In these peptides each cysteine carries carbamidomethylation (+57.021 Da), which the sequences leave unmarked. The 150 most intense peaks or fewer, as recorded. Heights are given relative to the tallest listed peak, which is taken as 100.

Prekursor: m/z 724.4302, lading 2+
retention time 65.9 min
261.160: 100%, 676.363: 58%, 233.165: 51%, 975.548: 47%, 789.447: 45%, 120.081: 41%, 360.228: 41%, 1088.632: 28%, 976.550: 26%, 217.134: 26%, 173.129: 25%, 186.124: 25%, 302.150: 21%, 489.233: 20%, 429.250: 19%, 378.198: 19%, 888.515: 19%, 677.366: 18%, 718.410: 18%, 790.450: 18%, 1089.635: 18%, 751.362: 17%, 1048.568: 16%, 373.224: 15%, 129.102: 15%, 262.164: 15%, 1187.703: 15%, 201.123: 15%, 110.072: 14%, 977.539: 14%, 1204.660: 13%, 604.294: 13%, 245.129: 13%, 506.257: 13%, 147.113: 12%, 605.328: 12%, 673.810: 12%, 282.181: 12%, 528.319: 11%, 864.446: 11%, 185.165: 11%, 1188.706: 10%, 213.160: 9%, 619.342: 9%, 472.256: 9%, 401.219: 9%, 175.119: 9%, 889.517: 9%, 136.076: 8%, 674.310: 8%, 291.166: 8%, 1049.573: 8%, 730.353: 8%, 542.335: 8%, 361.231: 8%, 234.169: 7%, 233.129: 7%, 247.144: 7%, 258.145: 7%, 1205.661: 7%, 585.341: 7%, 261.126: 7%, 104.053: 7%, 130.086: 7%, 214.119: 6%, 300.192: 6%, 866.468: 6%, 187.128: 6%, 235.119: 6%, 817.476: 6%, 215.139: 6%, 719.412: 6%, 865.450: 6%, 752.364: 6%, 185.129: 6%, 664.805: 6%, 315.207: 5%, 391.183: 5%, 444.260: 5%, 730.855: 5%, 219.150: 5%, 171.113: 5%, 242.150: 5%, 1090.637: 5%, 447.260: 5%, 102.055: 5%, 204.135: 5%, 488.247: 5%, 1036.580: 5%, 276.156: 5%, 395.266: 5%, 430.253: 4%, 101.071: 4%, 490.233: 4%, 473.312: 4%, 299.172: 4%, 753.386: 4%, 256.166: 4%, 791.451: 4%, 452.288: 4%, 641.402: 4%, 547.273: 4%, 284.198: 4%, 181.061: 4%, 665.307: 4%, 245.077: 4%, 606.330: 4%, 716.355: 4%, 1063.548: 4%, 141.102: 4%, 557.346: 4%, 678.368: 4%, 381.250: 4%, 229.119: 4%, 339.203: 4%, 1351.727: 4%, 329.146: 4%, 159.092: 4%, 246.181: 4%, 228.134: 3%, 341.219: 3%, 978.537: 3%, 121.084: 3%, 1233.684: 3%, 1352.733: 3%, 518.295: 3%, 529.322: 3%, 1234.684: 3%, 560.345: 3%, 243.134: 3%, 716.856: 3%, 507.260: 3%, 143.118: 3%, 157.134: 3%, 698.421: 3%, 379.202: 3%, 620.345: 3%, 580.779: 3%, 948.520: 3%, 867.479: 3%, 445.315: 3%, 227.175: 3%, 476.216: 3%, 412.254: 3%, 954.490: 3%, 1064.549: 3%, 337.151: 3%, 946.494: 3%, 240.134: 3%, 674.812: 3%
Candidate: LFVLSVLGLQSSGK, almost certain, 99%
Modifications: none | Formula: C67H114N16O19 | Matched intensity: 60% | Protein match: Interferon-induced very large GTPase 1 (Gvin1, Q80SU7) | Protein positions: 1488-1501 | Stretches of unproven order: L1-F2
Annotated peaks: {"147.11": "y(1)", "204.14": "y(2)", "291.17": "y(3)", "378.20": "y(4)", "506.26": "y(5)", "619.34": "y(6)", "676.36": "y(7)", "789.45": "y(8)", "888.52": "y(9)", "975.55": "y(10)", "1088.63": "y(11)", "1187.70": "y(12)", "261.16": "b(2)", "360.23": "b(3)", "473.31": "b(4)", "560.35": "b(5)", "129.10": "y(1)-H2O", "130.09": "y(1)-NH3", "186.12": "y(2)-H2O", "488.25": "y(5)-H2O", "489.23": "y(5)-NH3", "542.34": "b(5)-H2O", "641.40": "b(6)-H2O", "233.17": "a(2)", "445.32": "a(4)", "143.12": "LG-CO internal", "171.11": "LG internal", "173.13": "LS-CO internal", "185.17": "VL-CO internal", "201.12": "LS internal", "213.16": "VL internal", "219.15": "FV-CO internal", "242.15": "LQ internal", "247.14": "FV internal", "282.18": "VLS-H2O internal", "284.20": "LGL internal", "299.17": "GLQ internal", "300.19": "VLS internal", "412.25": "LGLQ internal", "447.26": "FVLS internal", "101.07": "imm Q", "120.08": "imm F", "121.08": "imm F 13C", "187.13": "y(2)-H2O 13C", "234.17": "a(2) 13C", "262.16": "b(2) 13C", "361.23": "b(3) 13C", "379.20": "y(4) 13C", "490.23": "y(5)-NH3 13C", "507.26": "y(5) 13C", "620.35": "y(6) 13C", "677.37": "y(7) 13C", "678.37": "y(7) 13C2", "790.45": "y(8) 13C", "791.45": "y(8) 13C2", "889.52": "y(9) 13C", "976.55": "y(10) 13C", "1089.64": "y(11) 13C", "1090.64": "y(11) 13C2", "1188.71": "y(12) 13C"}

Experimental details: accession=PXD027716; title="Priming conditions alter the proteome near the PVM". Organism(s): Mus musculus. The sample was digested using trypsin. Which instrument and fragmentation? Q Exactive HF and HCD.